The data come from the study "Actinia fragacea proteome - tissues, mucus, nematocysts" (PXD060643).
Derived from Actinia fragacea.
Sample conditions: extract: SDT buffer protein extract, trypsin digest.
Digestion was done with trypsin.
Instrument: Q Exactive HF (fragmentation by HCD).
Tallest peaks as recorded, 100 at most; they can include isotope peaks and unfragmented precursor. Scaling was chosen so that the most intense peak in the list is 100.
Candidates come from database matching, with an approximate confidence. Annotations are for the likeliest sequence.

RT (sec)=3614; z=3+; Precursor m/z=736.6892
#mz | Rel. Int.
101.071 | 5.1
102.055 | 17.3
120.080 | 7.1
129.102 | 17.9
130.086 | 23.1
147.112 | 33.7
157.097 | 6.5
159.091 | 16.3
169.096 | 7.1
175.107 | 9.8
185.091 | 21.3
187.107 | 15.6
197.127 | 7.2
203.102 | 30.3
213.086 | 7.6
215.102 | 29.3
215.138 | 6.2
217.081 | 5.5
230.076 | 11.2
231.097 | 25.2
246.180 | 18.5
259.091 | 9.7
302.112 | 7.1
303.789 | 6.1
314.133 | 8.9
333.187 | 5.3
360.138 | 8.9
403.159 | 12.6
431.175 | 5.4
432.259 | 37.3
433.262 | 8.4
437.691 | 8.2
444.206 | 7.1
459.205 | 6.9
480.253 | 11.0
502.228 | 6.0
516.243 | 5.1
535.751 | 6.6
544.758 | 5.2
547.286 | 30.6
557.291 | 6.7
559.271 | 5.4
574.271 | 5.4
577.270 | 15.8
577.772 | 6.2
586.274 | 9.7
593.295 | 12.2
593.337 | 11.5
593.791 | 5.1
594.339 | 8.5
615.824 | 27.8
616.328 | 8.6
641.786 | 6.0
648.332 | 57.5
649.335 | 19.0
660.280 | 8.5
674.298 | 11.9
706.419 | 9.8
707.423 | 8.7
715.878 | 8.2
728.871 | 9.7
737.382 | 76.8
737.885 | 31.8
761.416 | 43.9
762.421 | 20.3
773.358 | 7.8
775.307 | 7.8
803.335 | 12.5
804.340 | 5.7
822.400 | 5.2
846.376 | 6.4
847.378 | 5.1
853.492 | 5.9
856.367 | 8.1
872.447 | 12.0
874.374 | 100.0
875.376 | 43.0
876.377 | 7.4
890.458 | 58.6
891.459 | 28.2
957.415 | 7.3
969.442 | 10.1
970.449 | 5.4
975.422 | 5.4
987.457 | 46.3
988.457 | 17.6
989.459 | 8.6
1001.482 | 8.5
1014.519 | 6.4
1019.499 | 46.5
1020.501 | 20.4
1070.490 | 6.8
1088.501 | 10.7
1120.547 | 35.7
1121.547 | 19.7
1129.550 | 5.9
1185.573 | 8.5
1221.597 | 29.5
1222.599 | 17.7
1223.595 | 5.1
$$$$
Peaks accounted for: 147.112 y1; 246.180 y2; 432.259 y3; 547.286 y4; 648.332 y5; 761.416 y6; 890.458 y7; 1019.499 y8; 1120.547 y9; 1221.597 y10; 215.102 b2; 431.175 b4; 559.271 b5; 674.298 b6; 803.335 b7; 874.374 b8; 437.691 b8^2; 987.457 b9; 1088.501 b10; 544.758 b10^2; 129.102 y1-18; 130.086 y1-17; 872.447 y7-18; 1001.482 y8-18; 856.367 b8-18; 969.442 b9-18; 1070.490 b10-18; 535.751 b10-18^2; 586.274 b11-18^2; 187.107 a2; 846.376 a8; 175.107 internal TT-28; 185.091 internal TT-18; 197.127 internal IT-18; 203.102 internal TT; 213.086 internal TE-18; 215.138 internal IT; 217.081 internal DT; 231.097 internal TE; 259.091 internal EE; 302.112 internal DW; 360.138 internal TEE; 403.159 internal TDW; 444.206 internal KDEA; 459.205 internal ELTD; 502.228 internal TDWV; 516.243 internal LTDW; 102.055 immonium E; 159.091 immonium W; 433.262 y3 isotope; 649.335 y5 isotope; 762.421 y6 isotope; 804.340 b7 isotope; 847.378 a8 isotope; 875.376 b8 isotope; 876.377 b8 2nd isotope; 891.459 y7 isotope; 970.449 b9-18 isotope; 988.457 b9 isotope; 989.459 b9 2nd isotope; 1020.501 y8 isotope; 1121.547 y9 isotope; 1222.599 y10 isotope; 1223.595 y10 2nd isotope
Putative IDs:
1. VDTDKDEAITTEELTDWVK, 99%
Chemical formula: C95H150N22O38 | Theoretical neutral mass: 2207.0481 Da | Mass error: -1.1 ppm | Matched intensity: 75% | Backbone bonds with an ion: 16 of 18 | Neutral mass: 2207.046 Da | Order taken from the database: V1-D2, T3-D4